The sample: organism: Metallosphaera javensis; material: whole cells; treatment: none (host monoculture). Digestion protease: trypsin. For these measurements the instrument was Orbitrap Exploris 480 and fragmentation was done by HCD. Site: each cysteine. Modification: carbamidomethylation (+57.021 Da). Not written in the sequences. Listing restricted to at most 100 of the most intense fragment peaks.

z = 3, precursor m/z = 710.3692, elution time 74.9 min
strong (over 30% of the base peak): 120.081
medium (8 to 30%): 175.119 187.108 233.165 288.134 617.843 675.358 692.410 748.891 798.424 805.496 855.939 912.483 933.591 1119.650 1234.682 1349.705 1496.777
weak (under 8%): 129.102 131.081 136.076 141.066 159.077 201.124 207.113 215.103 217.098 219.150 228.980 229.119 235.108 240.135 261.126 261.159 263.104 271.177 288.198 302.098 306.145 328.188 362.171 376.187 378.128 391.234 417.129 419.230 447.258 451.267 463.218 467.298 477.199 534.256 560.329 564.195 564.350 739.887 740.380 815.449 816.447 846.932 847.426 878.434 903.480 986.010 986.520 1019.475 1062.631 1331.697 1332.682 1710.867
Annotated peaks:
175.119 → y1
451.267 → y3
564.350 → y4
692.410 → y5
805.496 → y6
933.591 → y7
467.298 → y7(2+)
1062.631 → y8
1119.650 → y9
560.329 → y9(2+)
1234.682 → y10
617.843 → y10(2+)
1349.705 → y11
675.358 → y11(2+)
1496.777 → y12
748.891 → y12(2+)
912.483 → y15(2+)
986.010 → y16(2+)
159.077 → b2
306.145 → b3
271.177 → y2-NH3
1331.697 → y11-H2O
1332.682 → y11-NH3
739.887 → y12-H2O(2+)
740.380 → y12-NH3(2+)
903.480 → y15-H2O(2+)
141.066 → b2-H2O
288.134 → b3-H2O
131.081 → a2
187.108 → internal VD-CO
201.124 → internal DI-CO
207.113 → internal SF-CO
215.103 → internal VD
217.098 → internal SF-H2O
229.119 → internal DI
233.165 → internal IF-CO
235.108 → internal SF
261.159 → internal IF
263.104 → internal FD
302.098 → internal DGE
328.188 → internal VDI
362.171 → internal FVD
376.187 → internal DIF
378.128 → internal FDD
417.129 → internal DDGE
120.081 → imm F
136.076 → imm Y
986.520 → y16(2+) 13C
Match: ASFVDIFDDGEKLQLYLR (high, 99%)
Chemical formula: C98H149N23O30 | Error: +0.8 ppm | Cleavages seen: 13 of 17 | Precursor neutral mass: 2128.086 Da